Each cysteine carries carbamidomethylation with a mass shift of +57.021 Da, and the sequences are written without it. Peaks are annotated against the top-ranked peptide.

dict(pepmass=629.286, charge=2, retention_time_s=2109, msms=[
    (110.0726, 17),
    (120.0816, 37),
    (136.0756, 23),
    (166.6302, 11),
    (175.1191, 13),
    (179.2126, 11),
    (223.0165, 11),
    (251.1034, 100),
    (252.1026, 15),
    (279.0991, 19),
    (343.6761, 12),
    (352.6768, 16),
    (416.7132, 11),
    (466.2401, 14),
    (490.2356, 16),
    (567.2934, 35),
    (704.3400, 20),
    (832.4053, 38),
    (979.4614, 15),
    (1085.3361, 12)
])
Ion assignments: Imm-H at 110.0726, Imm-F at 120.0816, Imm-Y at 136.0756, y1 at 175.1191, a2 at 251.1034, b2 at 279.0991, y5-H2O++ at 343.6761, y5++ at 352.6768, y7++ at 416.7132, y3 at 466.2401, y8++ at 490.2356, y4 at 567.2934, y5 at 704.3400, y7 at 832.4053, y8 at 979.4614
Match: DYFGAHTYQR
Probability: 0.99
Mods: none
Bond coverage: 6 of 9
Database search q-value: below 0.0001
Taxon: Streptococcus pneumoniae
Observed mass: 1256.557 Da

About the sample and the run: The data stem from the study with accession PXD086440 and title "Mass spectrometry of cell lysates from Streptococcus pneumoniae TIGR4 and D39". Species in the dataset: Streptococcus pneumoniae TIGR4 and Streptococcus pneumoniae D39. The sample: strain: TIGR4; genotype: wild type; material: cell lysate; extract: size-exclusion fractions 4-5, >10 kDa, SDS-PAGE band. The peptides result from digestion with trypsin. The instrument used was Q Exactive HF.